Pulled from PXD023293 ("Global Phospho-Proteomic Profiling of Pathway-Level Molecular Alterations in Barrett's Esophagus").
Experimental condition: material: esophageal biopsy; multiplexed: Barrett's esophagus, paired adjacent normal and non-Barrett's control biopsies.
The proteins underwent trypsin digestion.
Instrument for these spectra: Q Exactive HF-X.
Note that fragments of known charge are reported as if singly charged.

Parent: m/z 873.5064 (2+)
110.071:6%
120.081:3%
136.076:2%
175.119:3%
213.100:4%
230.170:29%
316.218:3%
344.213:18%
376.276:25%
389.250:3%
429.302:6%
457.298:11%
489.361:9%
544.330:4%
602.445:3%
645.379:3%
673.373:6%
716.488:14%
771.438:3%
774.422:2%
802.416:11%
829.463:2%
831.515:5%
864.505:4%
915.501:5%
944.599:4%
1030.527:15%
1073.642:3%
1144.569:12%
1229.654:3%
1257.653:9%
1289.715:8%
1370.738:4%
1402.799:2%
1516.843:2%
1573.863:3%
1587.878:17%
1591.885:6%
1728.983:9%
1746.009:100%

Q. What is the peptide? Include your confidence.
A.
  (tmt)-NISEELDNLIK(tmt)	very high

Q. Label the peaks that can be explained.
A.
1746.01	precursor
230.17	tag ion
376.28	y1
344.21	b1
1030.53	b7
716.49	y4
1144.57	b8
802.42	b5
457.30	b2
489.36	y2
1257.65	b9
1289.72	y9
429.30	a2
673.37	b4
915.50	b6
831.52	y5
864.51	precursor-H2O^2+
1370.74	b10
544.33	b3
944.60	y6
602.45	y3
1073.64	y7
316.22	a1
1229.65	a9
645.38	a4
1402.80	y10
774.42	a5

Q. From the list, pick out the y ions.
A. y1, y2, y3, y4, y5, y6, y7, y9 and y10.

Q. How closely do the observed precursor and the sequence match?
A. With a calculated m/z of 873.5061, the error comes to +0.3 ppm.